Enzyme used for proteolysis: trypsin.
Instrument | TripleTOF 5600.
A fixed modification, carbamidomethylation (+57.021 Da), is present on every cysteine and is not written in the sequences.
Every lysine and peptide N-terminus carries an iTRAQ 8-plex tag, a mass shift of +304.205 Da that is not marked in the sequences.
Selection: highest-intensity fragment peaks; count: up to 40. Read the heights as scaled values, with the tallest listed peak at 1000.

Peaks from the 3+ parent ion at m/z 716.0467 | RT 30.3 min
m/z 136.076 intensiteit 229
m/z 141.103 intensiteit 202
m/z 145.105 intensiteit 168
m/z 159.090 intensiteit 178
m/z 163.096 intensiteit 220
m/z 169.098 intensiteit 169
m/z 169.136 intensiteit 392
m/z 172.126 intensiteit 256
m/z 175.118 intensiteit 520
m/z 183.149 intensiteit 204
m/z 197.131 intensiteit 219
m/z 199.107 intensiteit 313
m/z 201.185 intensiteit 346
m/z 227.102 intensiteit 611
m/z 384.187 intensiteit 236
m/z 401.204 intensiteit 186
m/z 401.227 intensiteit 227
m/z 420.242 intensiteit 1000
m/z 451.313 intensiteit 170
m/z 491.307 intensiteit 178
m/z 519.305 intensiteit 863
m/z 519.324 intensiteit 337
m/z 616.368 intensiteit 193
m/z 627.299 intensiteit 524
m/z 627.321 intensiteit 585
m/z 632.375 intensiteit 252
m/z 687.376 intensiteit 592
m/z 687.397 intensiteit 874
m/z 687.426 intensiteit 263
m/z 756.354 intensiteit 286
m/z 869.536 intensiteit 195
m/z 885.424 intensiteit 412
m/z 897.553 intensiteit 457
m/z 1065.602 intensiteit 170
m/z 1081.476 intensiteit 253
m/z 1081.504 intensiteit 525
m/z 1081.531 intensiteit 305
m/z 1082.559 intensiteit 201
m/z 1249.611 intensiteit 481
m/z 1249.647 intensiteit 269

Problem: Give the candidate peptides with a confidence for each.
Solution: DVPAPLPAPVEEPEPER [near certain]

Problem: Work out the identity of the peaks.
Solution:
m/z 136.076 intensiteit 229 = n/a
m/z 141.103 intensiteit 202 = int PA-CO
m/z 145.105 intensiteit 168 = n/a
m/z 159.090 intensiteit 178 = n/a
m/z 163.096 intensiteit 220 = n/a
m/z 169.098 intensiteit 169 = int PA
m/z 169.136 intensiteit 392 = n/a
m/z 172.126 intensiteit 256 = n/a
m/z 175.118 intensiteit 520 = y1
m/z 183.149 intensiteit 204 = n/a
m/z 197.131 intensiteit 219 = n/a
m/z 199.107 intensiteit 313 = int EP-CO
m/z 201.185 intensiteit 346 = n/a
m/z 227.102 intensiteit 611 = int EP
m/z 384.187 intensiteit 236 = y3-NH3
m/z 401.204 intensiteit 186 = n/a
m/z 401.227 intensiteit 227 = n/a
m/z 420.242 intensiteit 1000 = b1
m/z 451.313 intensiteit 170 = n/a
m/z 491.307 intensiteit 178 = a2
m/z 519.305 intensiteit 863 = b2
m/z 519.324 intensiteit 337 = n/a
m/z 616.368 intensiteit 193 = b3
m/z 627.299 intensiteit 524 = y5
m/z 627.321 intensiteit 585 = n/a
m/z 632.375 intensiteit 252 = n/a
m/z 687.376 intensiteit 592 = n/a
m/z 687.397 intensiteit 874 = b4
m/z 687.426 intensiteit 263 = n/a
m/z 756.354 intensiteit 286 = y6
m/z 869.536 intensiteit 195 = n/a
m/z 885.424 intensiteit 412 = n/a
m/z 897.553 intensiteit 457 = n/a
m/z 1065.602 intensiteit 170 = n/a
m/z 1081.476 intensiteit 253 = n/a
m/z 1081.504 intensiteit 525 = y9
m/z 1081.531 intensiteit 305 = n/a
m/z 1082.559 intensiteit 201 = n/a
m/z 1249.611 intensiteit 481 = y11
m/z 1249.647 intensiteit 269 = n/a

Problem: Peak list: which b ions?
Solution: b1, b2, b3 and b4.

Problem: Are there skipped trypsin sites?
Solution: No, none.

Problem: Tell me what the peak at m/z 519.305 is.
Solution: Ion: b2. m/z: 519.305. Corresponds to the first 2 residues (DV), charge 1+.